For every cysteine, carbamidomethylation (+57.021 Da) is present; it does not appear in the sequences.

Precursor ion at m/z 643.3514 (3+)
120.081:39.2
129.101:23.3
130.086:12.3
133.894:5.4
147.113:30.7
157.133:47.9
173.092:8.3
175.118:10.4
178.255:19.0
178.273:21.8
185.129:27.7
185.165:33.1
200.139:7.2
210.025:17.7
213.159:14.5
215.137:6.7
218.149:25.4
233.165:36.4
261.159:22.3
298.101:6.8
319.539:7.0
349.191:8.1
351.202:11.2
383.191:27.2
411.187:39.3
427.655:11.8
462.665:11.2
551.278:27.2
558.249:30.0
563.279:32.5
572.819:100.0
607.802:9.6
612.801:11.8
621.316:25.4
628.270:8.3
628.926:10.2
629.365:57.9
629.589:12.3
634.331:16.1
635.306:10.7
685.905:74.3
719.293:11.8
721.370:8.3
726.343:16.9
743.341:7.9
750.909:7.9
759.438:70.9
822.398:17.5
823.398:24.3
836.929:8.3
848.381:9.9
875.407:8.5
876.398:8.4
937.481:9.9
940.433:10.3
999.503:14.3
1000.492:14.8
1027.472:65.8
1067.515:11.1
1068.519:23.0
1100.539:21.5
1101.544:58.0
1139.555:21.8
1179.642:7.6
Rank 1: (-17.03)-QGEIFLLPARVPHSPQR, probability 0.90
PTMs: cyclisation to pyroglutamate on the N-terminus
Molecular formula: C88H138N26O23
Mass error: -5.4 ppm
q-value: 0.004
Protein: 3-hydroxyanthranilate 3,4-dioxygenase (Haao, Q78JT3)
Observed mass: 1927.032 Da
Ions assigned:
- y10++, 572.819
- y12++, 685.905
- y13++, 759.438
- y11++, 629.365
- b4+, 411.187
- imm(F), 120.081
- b5+, 558.249
- a4+, 383.191
- y1+, 175.118
- y6+, 721.370
- b3+, 298.101

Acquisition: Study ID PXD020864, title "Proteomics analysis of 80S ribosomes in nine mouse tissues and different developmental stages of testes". The sample was sourced from Mus musculus. For digestion, trypsin was used. The instrument was Orbitrap Fusion Lumos, and the fragmentation method was HCD.